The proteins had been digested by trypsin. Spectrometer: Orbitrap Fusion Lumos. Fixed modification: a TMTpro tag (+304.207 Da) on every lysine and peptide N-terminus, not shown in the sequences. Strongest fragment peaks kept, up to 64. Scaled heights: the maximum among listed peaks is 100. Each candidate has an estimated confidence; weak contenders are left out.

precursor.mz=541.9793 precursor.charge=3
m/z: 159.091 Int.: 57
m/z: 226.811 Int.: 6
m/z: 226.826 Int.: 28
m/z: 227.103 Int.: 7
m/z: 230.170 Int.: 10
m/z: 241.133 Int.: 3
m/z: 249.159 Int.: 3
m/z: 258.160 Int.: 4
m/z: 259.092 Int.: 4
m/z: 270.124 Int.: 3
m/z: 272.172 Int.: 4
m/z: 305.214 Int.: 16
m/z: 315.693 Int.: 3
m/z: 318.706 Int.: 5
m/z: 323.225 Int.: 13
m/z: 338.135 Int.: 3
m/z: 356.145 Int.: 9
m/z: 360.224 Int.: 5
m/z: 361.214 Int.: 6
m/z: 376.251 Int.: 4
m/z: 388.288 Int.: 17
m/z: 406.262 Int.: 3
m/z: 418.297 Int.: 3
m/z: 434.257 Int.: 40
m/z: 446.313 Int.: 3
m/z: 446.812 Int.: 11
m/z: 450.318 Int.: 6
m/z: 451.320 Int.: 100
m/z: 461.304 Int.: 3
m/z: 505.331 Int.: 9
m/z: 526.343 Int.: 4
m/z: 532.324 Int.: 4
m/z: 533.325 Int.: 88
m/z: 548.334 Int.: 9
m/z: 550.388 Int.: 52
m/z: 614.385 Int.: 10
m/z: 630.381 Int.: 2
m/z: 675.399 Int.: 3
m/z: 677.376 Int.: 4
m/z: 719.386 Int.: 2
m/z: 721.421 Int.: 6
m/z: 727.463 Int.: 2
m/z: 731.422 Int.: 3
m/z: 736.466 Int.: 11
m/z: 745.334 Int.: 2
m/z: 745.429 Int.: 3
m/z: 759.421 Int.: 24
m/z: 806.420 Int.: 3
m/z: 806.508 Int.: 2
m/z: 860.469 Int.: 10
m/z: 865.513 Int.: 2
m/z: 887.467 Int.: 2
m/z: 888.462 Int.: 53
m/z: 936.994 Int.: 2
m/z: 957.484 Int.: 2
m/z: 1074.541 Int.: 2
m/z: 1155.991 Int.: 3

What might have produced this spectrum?
EVPEEWVK
Estimated probability: 99%

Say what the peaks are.
159.091 [imm(W)] | 227.103 [int PE] | 259.092 [int EE] | 305.214 [whole tag] | 338.135 [int PEE-H2O] | 356.145 [int PEE] | 360.224 [y3-NH3 2+] | 406.262 [a1] | 434.257 [b1] | 451.320 [y1] | 505.331 [a2] | 533.325 [b2] | 550.388 [y2] | 630.381 [b3] | 731.422 [a4] | 736.466 [y3] | 759.421 [b4] | 860.469 [a5] | 865.513 [y4] | 888.462 [b5] | 1074.541 [b6]